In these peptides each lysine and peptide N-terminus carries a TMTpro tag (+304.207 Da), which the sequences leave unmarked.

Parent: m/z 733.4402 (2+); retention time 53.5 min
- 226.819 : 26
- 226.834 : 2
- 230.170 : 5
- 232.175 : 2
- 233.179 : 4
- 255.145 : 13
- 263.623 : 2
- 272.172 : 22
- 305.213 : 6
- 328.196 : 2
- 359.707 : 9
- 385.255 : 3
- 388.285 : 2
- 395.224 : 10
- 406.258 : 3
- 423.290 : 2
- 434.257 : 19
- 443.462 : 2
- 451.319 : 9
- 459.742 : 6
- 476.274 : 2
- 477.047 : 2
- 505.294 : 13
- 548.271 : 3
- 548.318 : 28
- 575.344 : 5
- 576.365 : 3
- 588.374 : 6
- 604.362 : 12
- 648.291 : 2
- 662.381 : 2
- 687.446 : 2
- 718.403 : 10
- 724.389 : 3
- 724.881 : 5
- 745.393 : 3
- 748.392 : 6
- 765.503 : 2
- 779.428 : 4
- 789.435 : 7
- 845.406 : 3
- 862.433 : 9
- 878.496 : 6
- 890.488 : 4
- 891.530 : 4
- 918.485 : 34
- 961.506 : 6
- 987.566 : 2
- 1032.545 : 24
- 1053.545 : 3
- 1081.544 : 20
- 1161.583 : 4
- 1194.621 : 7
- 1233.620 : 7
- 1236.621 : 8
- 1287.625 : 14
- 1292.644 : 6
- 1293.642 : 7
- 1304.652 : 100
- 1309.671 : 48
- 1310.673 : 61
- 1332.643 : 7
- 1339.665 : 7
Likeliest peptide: GGGVFGVHK (high, 90%)
Modifications: only the fixed ones | Formula: C55[13C]14H110N14[15N]4O16 | Monoisotopic mass: 1464.8698 Da | Error: -2.7 ppm | Source protein: 4-hydroxy-tetrahydrodipicolinate reductase (dapB, Q6MRM8) | Protein positions: 168-176 | Taxon: Bdellovibrio bacteriovorus | Precursor neutral mass: 1464.866 Da | Order taken from the database: G1-G3, F5-G6
Peak assignments:
ion	m/z
y1	451.319
y2	588.374
y3	687.446
y5	891.530
b3	476.274
b4	575.344
b6	779.428
b7	878.496
whole tag	305.213
Probably co-isolated: EAVNAEYIPR, 2+, precursor 733.40. Ions: y2 272.172, y3 385.255, y4 548.318, b3 604.362, b4 718.403, y6 748.392, b5 789.435, y7 862.433, y8 961.506, y9 1032.545, b7 1081.544, b8 1194.621

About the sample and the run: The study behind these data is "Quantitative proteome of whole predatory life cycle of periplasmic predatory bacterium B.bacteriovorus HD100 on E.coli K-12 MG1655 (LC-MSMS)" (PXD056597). In terms of species, the sample is from Bdellovibrio bacteriovorus HD100. Recorded for this sample: strain: HD100 and K-12 MG1655; material: cell pellet; genotype: wild type; medium: Ca/HEPES buffer. Peptides were produced with trypsin as the protease. Spectrometer: Orbitrap Fusion Lumos.